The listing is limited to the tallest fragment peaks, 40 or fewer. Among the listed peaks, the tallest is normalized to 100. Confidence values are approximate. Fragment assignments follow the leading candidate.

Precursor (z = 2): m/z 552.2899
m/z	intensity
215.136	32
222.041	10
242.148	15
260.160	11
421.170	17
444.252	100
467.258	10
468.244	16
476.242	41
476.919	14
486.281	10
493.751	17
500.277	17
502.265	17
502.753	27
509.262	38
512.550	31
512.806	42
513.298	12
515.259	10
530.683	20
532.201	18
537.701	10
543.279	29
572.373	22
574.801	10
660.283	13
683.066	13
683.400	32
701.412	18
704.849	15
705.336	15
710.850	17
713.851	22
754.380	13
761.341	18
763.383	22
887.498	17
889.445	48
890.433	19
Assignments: 215.136: y2 +PV, 572.373: y5 +KTK, 701.412: y6 +E, 887.498: y7 +W, 444.252: y7²⁺, 532.201: b4, 660.283: b5 +K, 761.341: b6 +T, 889.445: b7 +K, 493.751: b8²⁺ +P, 683.400: y6-H2O, 543.279: prec-H2O²⁺
Peptide: TDWEKTKPV
P(correct): 0.99
Modifications: none
Monoisotopic mass: 1102.5659 Da
Precursor mass error: -0.6 ppm
Explained intensity: 42%
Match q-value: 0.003
From protein: Cytoplasmic dynein 1 heavy chain 1 (DYNC1H1, Q14204)
Residues: 1259-1267
Neutral mass: 1102.565 Da

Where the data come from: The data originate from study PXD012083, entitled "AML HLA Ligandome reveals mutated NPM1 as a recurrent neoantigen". Derived from Homo sapiens. No enzymatic digestion preceded the measurement of these peptides. Spectra were acquired by CID fragmentation.